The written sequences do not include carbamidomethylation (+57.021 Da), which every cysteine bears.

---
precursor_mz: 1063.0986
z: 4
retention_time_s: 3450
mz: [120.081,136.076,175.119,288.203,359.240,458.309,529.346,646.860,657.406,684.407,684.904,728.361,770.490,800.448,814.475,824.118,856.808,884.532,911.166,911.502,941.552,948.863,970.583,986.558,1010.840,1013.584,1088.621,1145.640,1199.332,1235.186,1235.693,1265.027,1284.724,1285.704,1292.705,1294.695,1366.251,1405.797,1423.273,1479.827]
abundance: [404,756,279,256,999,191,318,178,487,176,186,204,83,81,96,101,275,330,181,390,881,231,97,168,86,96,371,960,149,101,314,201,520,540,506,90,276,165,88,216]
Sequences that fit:
  PVKYNIVGVGNLIGPQVYITTNGAVYILFGFGNIQAVALR - fairly confident, 90%
Calculated mass: 4248.3463 Da
Cleavages seen: 18 of 39
Protein: Protein FAM234B (FAM234B, A2RU67)
Location: 303-342
Taxon: Homo sapiens
Stretches of unproven order: P1-V7, G8-I13, G14-A24
Peak identities: F immonium 120.081; Y immonium 136.076; y1 175.119; y2 288.203; y3 359.240; y4 458.309; y5 529.346; y12²⁺ 646.860; y6 657.406; b13²⁺ 684.407; b13²⁺ 13C 684.904; y7 770.490; b7 814.475; y8 884.532; y9 941.552; y10 1088.621; y11 1145.640; b24²⁺ 1235.186; b25²⁺ 1284.724; y12 1292.705; b26²⁺ 1366.251; y13 1405.797

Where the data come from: Organism(s): Homo sapiens. Cleaved with trypsin. Fragmentation was done with HCD.